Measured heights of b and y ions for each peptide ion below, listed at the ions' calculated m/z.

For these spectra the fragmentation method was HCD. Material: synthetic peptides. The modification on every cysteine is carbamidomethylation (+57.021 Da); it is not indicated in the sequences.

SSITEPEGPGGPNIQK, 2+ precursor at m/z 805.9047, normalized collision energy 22
147.11: 6% = y1
275.17: 10% = y2
288.16: 7% = b3
388.26: 3% = y3
389.20: 15% = b4
518.25: 37% = b5
547.29: 36% = y11^2+
599.35: 4% = y5
611.81: 8% = y12^2+
615.30: 1% = b6
656.37: 3% = y6
662.33: 19% = y13^2+
718.87: 8% = y14^2+
744.34: 4% = b7
801.36: 5% = b8
810.45: 12% = y8
867.47: 12% = y9
955.44: 1% = b10
996.51: 2% = y10
1012.46: 2% = b11
1093.56: 100% = y11
1222.61: 8% = y12
1323.65: 6% = y13
1336.64: 4% = b14
1464.70: 3% = b15

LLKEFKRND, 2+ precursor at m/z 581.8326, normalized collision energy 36
134.04: 5% = y1
227.18: 5% = b2
404.19: 9% = y3
468.75: 44% = y7^2+
525.29: 16% = y8^2+
532.28: 11% = y4
679.35: 51% = y5
808.39: 100% = y6
936.49: 61% = y7

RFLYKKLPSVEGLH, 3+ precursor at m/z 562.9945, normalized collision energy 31
156.08: 60% = y1
269.16: 5% = y2
326.18: 10% = y3
369.69: 76% = y7^2+
418.76: 31% = b6^2+
426.23: 8% = y8^2+
455.22: 7% = y4
475.30: 100% = b7^2+
523.83: 5% = b8^2+
554.29: 17% = y5
616.88: 3% = b10^2+
641.33: 19% = y6
681.40: 3% = b11^2+
708.42: 14% = b5
738.38: 85% = y7
766.45: 7% = b13^2+
836.51: 27% = b6
851.46: 5% = y8
949.60: 28% = b7

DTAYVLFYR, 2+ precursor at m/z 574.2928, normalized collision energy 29
175.12: 9% = y1
217.08: 23% = b2
288.12: 31% = b3
338.18: 11% = y2
349.21: 2% = y5^2+
430.74: 2% = y6^2+
451.18: 17% = b4
485.25: 36% = y3
550.25: 7% = b5
598.33: 92% = y4
697.40: 100% = y5
860.47: 89% = y6
931.50: 66% = y7

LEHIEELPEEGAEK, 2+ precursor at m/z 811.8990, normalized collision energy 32
147.11: 11% = y1
243.13: 4% = b2
276.16: 8% = y2
347.19: 5% = y3
380.19: 100% = b3
404.21: 23% = y4
481.25: 2% = b8^2+
493.28: 16% = b4
533.26: 17% = y5
610.30: 2% = b10^2+
622.32: 20% = b5
638.81: 2% = b11^2+
662.30: 3% = y6
690.84: 48% = y12^2+
751.36: 23% = b6
755.36: 3% = y13^2+
759.35: 66% = y7
864.45: 21% = b7
872.44: 18% = y8
1001.48: 14% = y9
1090.54: 2% = b9
1130.52: 45% = y10
1219.58: 1% = b10
1243.61: 23% = y11
1276.61: 1% = b11
1347.64: 1% = b12
1380.66: 3% = y12

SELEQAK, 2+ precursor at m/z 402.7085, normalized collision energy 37
147.11: 59% = y1
217.08: 100% = b2
218.15: 85% = y2
294.67: 1% = y5^2+
346.21: 45% = y3
459.21: 2% = b4
475.25: 57% = y4
588.34: 76% = y5
717.38: 5% = y6

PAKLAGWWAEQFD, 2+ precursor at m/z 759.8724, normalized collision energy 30
134.04: 24% = y1
169.10: 17% = b2
281.11: 100% = y2
297.19: 42% = b3
409.17: 27% = y3
410.28: 29% = b4
455.75: 10% = b8^2+
481.31: 41% = b5
491.27: 17% = b9^2+
538.33: 17% = b6
555.79: 27% = b10^2+
619.82: 51% = b11^2+
724.41: 82% = b7
795.33: 18% = y6
910.49: 56% = b8
981.53: 56% = b9
1110.57: 56% = b10
1238.63: 47% = b11